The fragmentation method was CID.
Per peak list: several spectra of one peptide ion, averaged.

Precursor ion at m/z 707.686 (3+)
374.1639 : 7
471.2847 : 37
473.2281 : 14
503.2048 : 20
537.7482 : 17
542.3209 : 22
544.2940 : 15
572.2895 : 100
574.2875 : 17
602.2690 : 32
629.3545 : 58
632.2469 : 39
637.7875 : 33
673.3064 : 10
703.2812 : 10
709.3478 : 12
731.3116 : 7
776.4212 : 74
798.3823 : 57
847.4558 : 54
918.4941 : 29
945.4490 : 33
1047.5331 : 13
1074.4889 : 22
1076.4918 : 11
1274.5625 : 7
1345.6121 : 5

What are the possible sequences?
- RGQMVPEFEEAAFSAPLNK (0.99)

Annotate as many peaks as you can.
y4 471.2847, y5 542.3209, y6 629.3545, y7 776.4212, y8 847.4558, y9 918.4941, y10 1047.5331, b5 572.2895, b7 798.3823, b8 945.4490, b9 1074.4889, b9++ 537.7482, b10++ 602.2690, b11 1274.5625, b11++ 637.7875, b12 1345.6121, b12++ 673.3064, a5 544.2940, internal PEF 374.1639, internal VPEF 473.2281, internal PEFE 503.2048, internal PEFEE 632.2469, internal PEFEEA 703.2812

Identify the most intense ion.
The annotation at m/z 572.2895 is b5, which stands for the first 5 residues (RGQMV), charge 1+.

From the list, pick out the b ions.
b5, b7, b8, b9, b10, b11 and b12.

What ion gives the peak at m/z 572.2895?
m/z 572.2895 represents b5, namely the first 5 residues (RGQMV), charge 1+.

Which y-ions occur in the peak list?
y4, y5, y6, y7, y8, y9 and y10.